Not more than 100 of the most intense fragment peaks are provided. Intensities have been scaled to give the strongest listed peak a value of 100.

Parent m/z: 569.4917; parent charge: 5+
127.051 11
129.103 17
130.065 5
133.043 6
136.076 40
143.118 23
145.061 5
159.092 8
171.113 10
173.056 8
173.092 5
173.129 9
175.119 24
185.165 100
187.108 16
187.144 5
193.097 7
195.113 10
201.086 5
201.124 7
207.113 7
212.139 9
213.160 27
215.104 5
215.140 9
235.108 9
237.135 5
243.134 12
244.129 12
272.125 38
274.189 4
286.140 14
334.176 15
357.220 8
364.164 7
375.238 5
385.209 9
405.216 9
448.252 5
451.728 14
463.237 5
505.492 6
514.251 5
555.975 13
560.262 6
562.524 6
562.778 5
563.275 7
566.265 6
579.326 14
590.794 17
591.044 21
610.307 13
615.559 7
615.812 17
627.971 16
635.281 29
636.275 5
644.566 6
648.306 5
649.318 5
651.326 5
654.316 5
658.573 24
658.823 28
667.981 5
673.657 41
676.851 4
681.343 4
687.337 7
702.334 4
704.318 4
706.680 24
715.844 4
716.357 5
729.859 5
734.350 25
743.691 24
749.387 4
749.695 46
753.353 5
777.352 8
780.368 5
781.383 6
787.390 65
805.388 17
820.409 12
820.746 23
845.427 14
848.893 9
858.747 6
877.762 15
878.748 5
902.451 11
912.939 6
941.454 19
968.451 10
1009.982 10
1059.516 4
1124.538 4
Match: VLGDVIEVHGKHEERQDEH[Carbamidomethyl]GFISR, probability 50% or VLGDVIEVHGKHEERQDE[Carbamidomethyl]HGFISR, probability 15% or VLGDVIEVHGKHEERQD[Carbamidomethyl]EHGFISR, probability 10%
Positional isomers that this scan does not fully resolve.
Precursor neutral mass: 2842.422 Da
Annotation, assuming the first:
* 175.119 = y1
* 375.238 = y3
* 579.326 = y5
* 902.451 = y7
* 451.728 = y7²⁺
* 651.326 = y10²⁺
* 715.844 = y11²⁺
* 780.368 = y12²⁺
* 848.893 = y13²⁺
* 566.265 = y13³⁺
* 912.939 = y14²⁺
* 941.454 = y15²⁺
* 627.971 = y15³⁺
* 1009.982 = y16²⁺
* 673.657 = y16³⁺
* 1059.516 = y17²⁺
* 706.680 = y17³⁺
* 749.695 = y18³⁺
* 787.390 = y19³⁺
* 820.409 = y20³⁺
* 858.747 = y21³⁺
* 877.762 = y22³⁺
* 213.160 = b2
* 385.209 = b4
* 1124.538 = b19-NH3²⁺
* 185.165 = a2
* 272.125 = int(GDV)
* 286.140 = int(LGD)
* 405.216 = int(GFIS)
* 820.746 = y20³⁺ 13C

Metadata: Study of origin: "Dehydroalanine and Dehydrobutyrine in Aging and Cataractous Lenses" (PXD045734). The sample under study is from Homo sapiens. Recorded for this sample: material: lens fiber cells; extract: urea-insoluble fraction; lens region: inner nucleus. Protease used: trypsin. Instrument: Q Exactive (fragmentation by HCD).